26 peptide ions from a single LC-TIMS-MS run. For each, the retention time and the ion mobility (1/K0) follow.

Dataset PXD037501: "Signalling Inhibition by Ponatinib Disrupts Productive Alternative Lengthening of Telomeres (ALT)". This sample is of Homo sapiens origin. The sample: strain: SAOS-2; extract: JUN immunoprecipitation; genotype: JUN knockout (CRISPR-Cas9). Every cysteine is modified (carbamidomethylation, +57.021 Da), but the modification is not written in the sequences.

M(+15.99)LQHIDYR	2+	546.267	15.3	0.845
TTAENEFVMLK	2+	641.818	46.8	0.884
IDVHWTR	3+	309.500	24.3	0.669
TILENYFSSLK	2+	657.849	73.2	0.931
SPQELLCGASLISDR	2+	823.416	65.1	1.014
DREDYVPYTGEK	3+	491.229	25.1	0.753
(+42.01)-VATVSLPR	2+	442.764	45.3	0.743
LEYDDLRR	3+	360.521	21.8	0.680
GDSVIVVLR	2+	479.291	44.4	0.796
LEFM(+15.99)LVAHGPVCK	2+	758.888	46.1	1.007
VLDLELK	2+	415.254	45.0	0.759
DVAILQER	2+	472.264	34.8	0.785
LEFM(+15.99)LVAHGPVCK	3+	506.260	46.1	0.770
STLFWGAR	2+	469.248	44.3	0.757
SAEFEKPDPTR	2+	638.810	15.9	0.858
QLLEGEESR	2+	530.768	18.4	0.831
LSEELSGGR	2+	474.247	16.3	0.756
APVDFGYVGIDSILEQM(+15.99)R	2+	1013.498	81.1	1.122
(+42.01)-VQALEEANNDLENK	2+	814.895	49.9	0.989
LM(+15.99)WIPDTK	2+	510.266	44.9	0.800
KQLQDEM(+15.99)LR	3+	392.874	12.6	0.673
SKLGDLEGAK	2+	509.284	25.3	0.788
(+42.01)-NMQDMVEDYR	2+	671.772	46.4	0.907
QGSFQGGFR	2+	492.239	20.1	0.753
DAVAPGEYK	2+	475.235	16.9	0.751
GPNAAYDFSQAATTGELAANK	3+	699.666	54.0	0.906